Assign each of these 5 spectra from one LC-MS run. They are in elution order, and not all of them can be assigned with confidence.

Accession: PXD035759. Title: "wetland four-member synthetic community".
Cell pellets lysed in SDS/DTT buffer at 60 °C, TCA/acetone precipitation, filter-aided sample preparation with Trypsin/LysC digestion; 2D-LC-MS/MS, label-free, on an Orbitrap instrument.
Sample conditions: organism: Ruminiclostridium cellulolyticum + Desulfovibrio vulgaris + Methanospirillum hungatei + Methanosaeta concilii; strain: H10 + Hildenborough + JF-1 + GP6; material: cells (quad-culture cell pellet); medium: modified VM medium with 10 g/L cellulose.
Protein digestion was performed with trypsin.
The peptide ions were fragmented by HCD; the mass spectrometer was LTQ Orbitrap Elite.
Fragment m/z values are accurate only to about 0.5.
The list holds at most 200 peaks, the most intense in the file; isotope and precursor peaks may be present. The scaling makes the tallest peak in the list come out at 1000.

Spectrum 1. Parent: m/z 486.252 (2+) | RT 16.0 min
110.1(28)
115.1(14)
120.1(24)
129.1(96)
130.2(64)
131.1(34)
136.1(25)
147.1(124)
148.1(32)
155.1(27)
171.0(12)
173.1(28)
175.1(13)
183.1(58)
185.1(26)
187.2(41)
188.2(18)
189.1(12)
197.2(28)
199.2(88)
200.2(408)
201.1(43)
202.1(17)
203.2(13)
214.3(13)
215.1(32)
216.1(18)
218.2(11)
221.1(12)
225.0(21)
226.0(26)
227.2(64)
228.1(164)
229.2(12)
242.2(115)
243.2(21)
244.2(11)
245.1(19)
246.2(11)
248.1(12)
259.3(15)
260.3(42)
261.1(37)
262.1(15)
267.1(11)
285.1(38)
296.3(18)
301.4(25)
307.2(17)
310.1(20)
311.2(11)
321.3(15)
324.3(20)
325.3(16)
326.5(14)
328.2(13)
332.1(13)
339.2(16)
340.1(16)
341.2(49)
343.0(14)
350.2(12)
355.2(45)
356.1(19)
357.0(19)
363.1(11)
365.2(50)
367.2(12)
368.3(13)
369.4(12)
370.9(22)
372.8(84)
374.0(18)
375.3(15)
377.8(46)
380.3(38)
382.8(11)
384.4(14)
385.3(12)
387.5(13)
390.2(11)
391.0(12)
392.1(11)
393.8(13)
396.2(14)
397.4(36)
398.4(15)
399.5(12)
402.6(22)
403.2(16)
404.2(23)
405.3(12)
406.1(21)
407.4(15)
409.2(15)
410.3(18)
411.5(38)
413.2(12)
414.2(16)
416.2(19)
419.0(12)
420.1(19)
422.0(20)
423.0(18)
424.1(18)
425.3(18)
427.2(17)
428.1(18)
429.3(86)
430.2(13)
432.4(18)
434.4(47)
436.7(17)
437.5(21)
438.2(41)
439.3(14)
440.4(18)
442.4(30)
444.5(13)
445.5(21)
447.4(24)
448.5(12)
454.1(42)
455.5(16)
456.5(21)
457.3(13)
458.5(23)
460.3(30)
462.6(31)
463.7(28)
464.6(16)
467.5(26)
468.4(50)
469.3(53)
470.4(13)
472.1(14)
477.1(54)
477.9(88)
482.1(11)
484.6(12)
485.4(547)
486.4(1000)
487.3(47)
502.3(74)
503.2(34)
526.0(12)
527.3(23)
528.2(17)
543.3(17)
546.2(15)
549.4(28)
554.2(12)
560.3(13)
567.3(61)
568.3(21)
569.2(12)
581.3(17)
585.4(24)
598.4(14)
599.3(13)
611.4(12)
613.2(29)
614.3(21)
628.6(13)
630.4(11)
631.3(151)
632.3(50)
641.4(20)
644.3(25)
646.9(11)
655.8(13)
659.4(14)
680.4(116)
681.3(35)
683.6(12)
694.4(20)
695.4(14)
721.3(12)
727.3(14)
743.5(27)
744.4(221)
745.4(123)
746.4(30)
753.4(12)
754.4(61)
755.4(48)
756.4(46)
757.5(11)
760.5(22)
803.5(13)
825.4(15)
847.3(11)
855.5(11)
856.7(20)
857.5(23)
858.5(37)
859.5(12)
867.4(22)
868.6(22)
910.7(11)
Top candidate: NLIEHM(+15.99)AK, near certain, 99%
Peaks accounted for:
a2 200.2
y6 744.4
b2 228.1
y5 631.3
y1 147.1
y6 isotope 745.4
y1-H2O 129.1
y7^2 429.3
y6^2 372.8
y4 502.3
b6 754.4
y5 isotope 632.3
y3 365.2
b3 341.2
b6^2 377.8
y4 isotope 503.2
imm. H 110.1
y7 857.5
b7 825.4
y2 218.2

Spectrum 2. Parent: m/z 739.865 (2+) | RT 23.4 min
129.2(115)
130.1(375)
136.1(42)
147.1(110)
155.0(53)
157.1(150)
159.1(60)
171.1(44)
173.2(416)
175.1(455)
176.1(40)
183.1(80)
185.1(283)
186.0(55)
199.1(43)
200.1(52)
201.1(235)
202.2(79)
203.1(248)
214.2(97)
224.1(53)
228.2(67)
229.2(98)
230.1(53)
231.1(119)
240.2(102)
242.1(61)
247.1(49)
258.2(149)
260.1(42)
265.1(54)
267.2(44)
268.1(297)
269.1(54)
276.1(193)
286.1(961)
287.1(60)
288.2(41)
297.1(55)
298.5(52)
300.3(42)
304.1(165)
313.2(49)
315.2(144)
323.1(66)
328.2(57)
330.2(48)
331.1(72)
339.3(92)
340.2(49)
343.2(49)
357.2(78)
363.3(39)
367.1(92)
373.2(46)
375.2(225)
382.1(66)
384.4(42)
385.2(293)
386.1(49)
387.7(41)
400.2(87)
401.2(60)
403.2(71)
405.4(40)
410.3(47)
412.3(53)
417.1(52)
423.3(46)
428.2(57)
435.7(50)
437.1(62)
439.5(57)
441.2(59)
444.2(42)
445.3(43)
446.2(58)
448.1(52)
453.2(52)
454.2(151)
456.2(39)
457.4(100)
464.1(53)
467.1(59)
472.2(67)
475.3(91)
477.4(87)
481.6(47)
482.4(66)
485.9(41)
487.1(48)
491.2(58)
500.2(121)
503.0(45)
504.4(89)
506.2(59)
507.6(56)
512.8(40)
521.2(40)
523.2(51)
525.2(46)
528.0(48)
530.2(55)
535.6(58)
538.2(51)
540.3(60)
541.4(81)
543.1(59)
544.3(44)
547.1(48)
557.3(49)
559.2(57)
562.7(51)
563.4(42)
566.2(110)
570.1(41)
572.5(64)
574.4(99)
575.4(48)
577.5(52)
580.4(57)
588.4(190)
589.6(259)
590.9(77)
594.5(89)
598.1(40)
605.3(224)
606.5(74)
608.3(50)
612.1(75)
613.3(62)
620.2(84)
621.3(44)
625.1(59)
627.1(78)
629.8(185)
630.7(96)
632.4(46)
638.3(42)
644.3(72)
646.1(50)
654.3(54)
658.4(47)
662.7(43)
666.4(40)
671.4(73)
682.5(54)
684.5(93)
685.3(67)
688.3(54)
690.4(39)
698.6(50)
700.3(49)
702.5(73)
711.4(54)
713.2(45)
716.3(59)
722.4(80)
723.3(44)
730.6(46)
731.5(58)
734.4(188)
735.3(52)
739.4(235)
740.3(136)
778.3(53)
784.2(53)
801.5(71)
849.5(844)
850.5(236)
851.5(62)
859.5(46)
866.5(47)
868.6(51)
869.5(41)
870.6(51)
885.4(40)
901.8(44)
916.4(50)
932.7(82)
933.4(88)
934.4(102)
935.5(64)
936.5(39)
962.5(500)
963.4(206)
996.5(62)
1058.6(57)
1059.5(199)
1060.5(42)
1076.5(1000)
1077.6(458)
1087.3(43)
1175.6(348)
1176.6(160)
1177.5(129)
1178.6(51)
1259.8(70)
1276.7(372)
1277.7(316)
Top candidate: TTTVNLDETEVQ(+0.98)K, near certain, 99%
Peaks accounted for:
y9 1076.5
b3-H2O 286.1
y7 849.5
y8 962.5
y9 isotope 1077.6
a2 175.1
y11 1276.7
y10 1175.6
y11 isotope 1277.7
b4-H2O 385.2
b2-H2O 185.1
b2 203.1
y7 isotope 850.5
y3 375.2
y5 605.3
y8 isotope 963.4
y9-NH3 1059.5
y2 or a3 276.1
y10^2 or y5-NH3 588.4
y6 734.4
b3 304.1
y10 isotope 1176.6
y2-H2O 258.2
b5-NH3 500.2
y1-H2O 129.2
y1 147.1
y4 504.4
y3-H2O 357.2
y5 isotope 606.5
b4 403.2
y6-H2O 716.3
y9-H2O 1058.6
y6 isotope 735.3
b4-H2O isotope 386.1
y9-NH3 isotope 1060.5

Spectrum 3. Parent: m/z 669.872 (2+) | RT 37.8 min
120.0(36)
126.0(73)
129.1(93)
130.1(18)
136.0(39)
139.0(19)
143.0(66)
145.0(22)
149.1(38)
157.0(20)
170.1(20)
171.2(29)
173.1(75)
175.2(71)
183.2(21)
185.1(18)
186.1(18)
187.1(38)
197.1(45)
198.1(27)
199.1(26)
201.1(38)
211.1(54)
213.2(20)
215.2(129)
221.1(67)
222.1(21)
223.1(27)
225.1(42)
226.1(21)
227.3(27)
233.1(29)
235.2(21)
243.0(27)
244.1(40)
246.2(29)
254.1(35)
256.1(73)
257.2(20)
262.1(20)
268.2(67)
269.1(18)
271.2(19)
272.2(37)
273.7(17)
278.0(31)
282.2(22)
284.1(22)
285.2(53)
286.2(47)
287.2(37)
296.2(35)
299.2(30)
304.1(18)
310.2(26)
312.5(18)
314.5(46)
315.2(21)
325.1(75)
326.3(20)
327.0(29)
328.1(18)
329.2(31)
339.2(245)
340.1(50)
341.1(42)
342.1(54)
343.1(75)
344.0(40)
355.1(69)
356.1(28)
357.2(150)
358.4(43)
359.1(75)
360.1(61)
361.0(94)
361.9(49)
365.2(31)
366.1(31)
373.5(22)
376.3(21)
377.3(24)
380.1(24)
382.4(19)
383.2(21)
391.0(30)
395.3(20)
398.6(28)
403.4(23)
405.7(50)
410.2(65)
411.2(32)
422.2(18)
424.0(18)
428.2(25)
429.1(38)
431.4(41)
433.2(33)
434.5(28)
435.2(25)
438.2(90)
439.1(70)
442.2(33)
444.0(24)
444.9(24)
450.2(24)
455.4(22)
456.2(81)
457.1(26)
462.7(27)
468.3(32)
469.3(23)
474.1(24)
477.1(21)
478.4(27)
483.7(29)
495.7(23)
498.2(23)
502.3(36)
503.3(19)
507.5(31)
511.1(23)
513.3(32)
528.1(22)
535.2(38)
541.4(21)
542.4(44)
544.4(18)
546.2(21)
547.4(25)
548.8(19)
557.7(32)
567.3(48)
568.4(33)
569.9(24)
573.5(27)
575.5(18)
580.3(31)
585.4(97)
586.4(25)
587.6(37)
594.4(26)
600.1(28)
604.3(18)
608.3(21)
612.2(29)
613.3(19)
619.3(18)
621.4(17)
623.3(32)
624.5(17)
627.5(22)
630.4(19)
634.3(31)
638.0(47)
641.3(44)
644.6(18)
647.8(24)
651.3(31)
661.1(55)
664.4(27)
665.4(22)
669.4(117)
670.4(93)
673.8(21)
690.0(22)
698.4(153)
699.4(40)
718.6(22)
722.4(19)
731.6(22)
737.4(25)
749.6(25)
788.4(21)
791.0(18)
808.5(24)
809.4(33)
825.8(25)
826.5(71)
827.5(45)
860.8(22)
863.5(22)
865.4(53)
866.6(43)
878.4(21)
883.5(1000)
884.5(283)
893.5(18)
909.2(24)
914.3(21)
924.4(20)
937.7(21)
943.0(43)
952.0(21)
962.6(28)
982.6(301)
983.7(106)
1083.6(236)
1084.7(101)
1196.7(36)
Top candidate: AALTVGQLED(-18.01)AIR, toss-up, 50% / AALTVGQLE(-18.01)DAIR, long shot, 35%
Same sequence; the site is what is uncertain.
Peaks accounted for (top candidate):
y8 883.5
y9 982.6
y8 isotope 884.5
b4-H2O 339.2
y10 1083.6
y6 698.4
b4 357.2
y9 isotope 983.7
y10 isotope 1084.7
y5 585.4
b5-H2O or y4-H2O 438.2
y4 or b5 456.2
b3 256.1
y7 826.5
y1 175.2
b2 143.0
y5-H2O 567.3
y7 isotope 827.5
b7 641.3
b4 isotope 358.4
y6 isotope 699.4
y11 1196.7
b6 513.3
b7-H2O 623.3
y5 isotope 586.4
y7-H2O 808.5

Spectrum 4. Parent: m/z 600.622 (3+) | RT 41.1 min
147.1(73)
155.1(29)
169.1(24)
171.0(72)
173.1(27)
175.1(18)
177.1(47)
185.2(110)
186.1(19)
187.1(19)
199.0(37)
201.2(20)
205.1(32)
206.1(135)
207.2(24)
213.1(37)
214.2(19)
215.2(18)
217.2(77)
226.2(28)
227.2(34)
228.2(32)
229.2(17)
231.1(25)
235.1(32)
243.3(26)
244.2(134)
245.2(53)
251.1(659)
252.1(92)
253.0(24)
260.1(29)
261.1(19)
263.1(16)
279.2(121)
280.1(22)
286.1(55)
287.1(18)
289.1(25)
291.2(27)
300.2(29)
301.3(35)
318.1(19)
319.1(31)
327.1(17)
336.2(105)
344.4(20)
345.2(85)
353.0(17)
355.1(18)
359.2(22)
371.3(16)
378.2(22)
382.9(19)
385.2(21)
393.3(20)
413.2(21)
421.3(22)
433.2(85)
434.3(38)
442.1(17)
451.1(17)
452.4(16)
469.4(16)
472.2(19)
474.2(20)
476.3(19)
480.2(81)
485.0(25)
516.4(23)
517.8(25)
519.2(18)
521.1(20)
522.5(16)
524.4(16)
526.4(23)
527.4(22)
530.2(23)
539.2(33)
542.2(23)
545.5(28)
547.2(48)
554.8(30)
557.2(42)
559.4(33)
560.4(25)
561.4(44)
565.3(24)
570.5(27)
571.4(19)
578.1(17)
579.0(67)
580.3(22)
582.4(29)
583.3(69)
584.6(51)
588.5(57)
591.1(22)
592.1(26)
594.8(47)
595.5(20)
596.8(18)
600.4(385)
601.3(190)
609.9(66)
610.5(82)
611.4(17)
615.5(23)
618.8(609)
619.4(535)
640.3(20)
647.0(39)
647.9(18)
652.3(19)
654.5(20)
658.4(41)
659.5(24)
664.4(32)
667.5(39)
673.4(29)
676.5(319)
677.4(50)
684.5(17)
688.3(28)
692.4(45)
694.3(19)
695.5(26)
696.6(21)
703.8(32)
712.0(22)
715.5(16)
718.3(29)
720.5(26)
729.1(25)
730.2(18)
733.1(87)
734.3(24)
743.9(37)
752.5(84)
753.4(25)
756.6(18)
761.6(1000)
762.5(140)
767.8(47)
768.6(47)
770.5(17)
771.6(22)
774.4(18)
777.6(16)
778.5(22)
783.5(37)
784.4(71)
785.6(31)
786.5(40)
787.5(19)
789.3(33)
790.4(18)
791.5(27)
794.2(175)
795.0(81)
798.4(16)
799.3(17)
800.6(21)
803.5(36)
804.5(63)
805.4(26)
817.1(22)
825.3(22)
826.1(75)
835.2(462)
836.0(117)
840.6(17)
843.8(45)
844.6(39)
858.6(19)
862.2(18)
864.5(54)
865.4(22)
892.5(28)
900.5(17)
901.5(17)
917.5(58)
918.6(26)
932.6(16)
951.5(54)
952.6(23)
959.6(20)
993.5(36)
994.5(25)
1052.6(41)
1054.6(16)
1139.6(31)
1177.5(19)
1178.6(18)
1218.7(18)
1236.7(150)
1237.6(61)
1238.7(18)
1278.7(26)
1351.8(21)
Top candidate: MFGLDPSTFKQ(+0.98)SDTPK, near certain, 98%
Peaks accounted for:
y14^2 761.6
a2 251.1
y11^2 618.8
y15^2 835.2
y12^2 or y6 676.5
y11 1236.7
y2 244.2
b2 279.2
b3 336.2
y13^2 733.1
y3 345.2
y14-H2O^2 752.5
y1 147.1
y7 804.5
y11 isotope 1237.6
y8 951.5
y9 1052.6
y10 1139.6
y7 isotope 805.4
y8 isotope 952.6
y12 1351.8

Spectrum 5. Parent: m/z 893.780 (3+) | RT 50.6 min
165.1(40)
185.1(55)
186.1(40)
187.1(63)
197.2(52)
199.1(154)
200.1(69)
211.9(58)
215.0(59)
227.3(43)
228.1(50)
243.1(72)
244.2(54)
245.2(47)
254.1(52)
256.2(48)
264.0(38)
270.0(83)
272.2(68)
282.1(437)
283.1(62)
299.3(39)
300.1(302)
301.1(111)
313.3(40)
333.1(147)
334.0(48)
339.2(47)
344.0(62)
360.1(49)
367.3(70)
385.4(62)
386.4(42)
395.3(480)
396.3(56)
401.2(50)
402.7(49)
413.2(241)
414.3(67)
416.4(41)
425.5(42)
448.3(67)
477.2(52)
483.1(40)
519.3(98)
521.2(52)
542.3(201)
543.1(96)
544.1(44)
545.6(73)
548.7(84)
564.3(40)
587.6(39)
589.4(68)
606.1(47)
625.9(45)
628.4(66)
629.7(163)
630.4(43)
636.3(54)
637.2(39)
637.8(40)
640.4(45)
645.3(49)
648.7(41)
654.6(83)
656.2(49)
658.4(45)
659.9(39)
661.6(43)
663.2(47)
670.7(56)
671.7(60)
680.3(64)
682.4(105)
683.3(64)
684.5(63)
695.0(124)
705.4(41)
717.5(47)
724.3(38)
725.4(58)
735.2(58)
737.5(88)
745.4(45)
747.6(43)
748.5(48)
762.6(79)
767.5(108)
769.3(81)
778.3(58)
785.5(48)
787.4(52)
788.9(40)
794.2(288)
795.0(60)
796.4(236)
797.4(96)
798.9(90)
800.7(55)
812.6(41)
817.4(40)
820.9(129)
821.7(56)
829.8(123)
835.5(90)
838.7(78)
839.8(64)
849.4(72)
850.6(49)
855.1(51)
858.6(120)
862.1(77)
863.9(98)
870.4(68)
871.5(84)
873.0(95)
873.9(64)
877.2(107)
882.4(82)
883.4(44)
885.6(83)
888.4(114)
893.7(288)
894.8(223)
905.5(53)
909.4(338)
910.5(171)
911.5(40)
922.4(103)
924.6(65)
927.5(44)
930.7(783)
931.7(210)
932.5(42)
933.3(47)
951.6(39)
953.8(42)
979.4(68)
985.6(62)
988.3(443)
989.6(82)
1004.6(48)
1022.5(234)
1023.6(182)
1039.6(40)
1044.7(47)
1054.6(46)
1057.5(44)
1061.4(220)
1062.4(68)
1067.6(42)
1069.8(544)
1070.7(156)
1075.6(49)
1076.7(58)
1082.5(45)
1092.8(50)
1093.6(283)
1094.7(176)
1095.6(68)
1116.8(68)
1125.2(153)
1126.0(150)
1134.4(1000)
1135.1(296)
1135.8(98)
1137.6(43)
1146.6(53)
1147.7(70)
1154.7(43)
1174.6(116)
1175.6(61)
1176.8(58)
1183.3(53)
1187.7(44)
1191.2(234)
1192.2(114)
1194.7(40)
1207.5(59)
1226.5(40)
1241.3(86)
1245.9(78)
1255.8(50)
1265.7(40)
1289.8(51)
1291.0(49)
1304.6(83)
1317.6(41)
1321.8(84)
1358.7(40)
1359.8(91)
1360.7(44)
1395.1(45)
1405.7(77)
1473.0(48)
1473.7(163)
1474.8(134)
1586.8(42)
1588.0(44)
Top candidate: (+27.99)-VATIEYDPNRTANIALLNYADGEK, very likely, 85%
Peaks accounted for:
y20^2 1134.4
y17^2 930.7
y19^2 1069.8
b4-H2O 395.3
y18^2 988.3
b3-H2O 282.1
y8 909.4
b3 300.1
b14^2 or y21^3 794.2
y10 1093.6
b4 413.2
y7 796.4
y9 1022.5
b5 542.3
y9 isotope 1023.6
y10 isotope 1094.7
y8 isotope 910.5
b13 1473.7
b2 199.1
y20-H2O^2 1125.2
y3 333.1
b13 isotope 1474.8
b15^2 829.8
b16-H2O^2 877.2
y6 682.4
y5 519.3
b5 isotope 543.1
y7 isotope 797.4
y16-H2O^2 873.0
b12 1359.8
b13^2 737.5
y22^2 1241.3
y16^2 882.4
a3 272.2
b4 isotope 414.3
b4-H2O isotope 396.3
y10-H2O 1075.6
y9-H2O 1004.6
b12 isotope 1360.7
b10 1187.7
b14 1586.8
b6 705.4